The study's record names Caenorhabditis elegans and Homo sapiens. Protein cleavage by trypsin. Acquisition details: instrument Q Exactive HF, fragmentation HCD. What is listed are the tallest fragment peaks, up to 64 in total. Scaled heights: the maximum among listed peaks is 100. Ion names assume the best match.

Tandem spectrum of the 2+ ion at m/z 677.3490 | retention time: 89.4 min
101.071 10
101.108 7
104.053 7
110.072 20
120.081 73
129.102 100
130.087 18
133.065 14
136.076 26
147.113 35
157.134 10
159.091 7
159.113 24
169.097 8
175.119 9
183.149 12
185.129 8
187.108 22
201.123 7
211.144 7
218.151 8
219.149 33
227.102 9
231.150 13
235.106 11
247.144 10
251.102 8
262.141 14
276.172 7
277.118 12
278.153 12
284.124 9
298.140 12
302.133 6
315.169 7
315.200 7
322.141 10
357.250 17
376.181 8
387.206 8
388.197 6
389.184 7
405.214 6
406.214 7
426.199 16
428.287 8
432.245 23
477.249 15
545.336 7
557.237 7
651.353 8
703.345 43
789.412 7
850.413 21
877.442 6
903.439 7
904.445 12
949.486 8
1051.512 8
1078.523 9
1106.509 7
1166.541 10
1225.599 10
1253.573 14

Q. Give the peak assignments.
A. immonium Q (101.071); a1 (101.108); immonium M (104.053); immonium F (120.081); y1-18 (129.102); y1-17 (130.087); y1 (147.113); b2 (276.172); y2 (278.153); int. PEA (298.140); b3-18 (387.206); y3-17 (389.184); b3 (405.214); y3 (406.214); int. PEAQ (426.199); y4 (477.249); int. PEAQM (557.237); b5 (651.353); y6 (703.345); y7 (850.413); b7 (877.442); y8 (949.486); y9 (1078.523); y10 (1225.599)

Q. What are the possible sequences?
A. KFEVFPEAQMK, almost certain

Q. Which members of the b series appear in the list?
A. b2, b3, b5 and b7.

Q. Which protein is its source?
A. Uncharacterized protein F54D1.6 (F54D1.6, Q20762, Caenorhabditis elegans), residues 1113 to 1123.

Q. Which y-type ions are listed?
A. y1, y2, y3, y4, y6, y7, y8, y9 and y10.